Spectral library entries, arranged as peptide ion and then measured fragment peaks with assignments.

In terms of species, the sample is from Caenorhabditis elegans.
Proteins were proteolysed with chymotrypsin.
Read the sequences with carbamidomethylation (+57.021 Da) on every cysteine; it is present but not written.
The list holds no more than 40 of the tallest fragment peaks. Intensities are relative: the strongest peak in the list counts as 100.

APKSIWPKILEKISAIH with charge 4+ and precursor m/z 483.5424
    156.077  100 (y1)
    159.092  37 (immonium W)
    166.086  12
    169.097  9 (b2)
    171.113  10
    173.129  11
    197.165  8
    199.181  10
    205.097  8
    226.155  41 (internal-PK)
    240.134  12
    269.161  20 (y2)
    282.919  13
    292.682  8
    300.930  8
    305.689  10
    313.155  15
    339.239  12 (internal-PKI)
    340.198  14 (y3)
    355.646  7
    426.712  11
    427.230  45 (y4)
    479.297  10 (b5-H2O)
    497.309  10 (b5)
    540.314  19 (y5)
    576.363  12 (y10++)
    581.365  14 (internal-PKILE)
    582.684  7
    683.389  16 (b6)
    718.431  8
    737.343  10
    740.447  7
    755.464  8
    797.450  8 (y7)
    822.546  8
    910.537  13 (y8)
    980.618  10
    1023.623  7 (y9)
    1093.703  11
    1248.770  18 (y11)
Assignment confidence: 99%

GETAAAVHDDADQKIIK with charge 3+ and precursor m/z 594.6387
    145.097  14 (internal-TA-CO)
    147.113  14 (y1)
    159.076  46 (a2)
    173.092  13 (internal-TA)
    187.071  49 (b2)
    214.119  11 (internal-AAA)
    240.134  12
    244.093  12 (internal-DQ)
    244.129  15 (internal-TAA)
    260.197  26 (y2)
    270.109  21 (b3-H2O)
    283.141  10
    288.119  13 (b3)
    313.151  10
    315.167  18 (internal-TAAA)
    373.282  10 (y3)
    429.210  14
    554.185  11
    629.435  16 (y5)
    786.363  11
    795.327  12
    810.339  10
    815.499  13 (y7)
    889.481  10
    905.411  16
    923.405  12
    930.526  18 (y8)
    967.413  12 (b10)
    1036.506  16
    1045.552  41 (y9)
    1095.470  13
    1164.573  13
    1182.613  100 (y10)
    1235.601  9
    1281.680  23 (y11)
    1336.651  11
    1352.718  19 (y12)
    1423.754  45 (y13)
    1494.792  25 (y14)
    1595.841  25 (y15)
Assignment confidence: 99%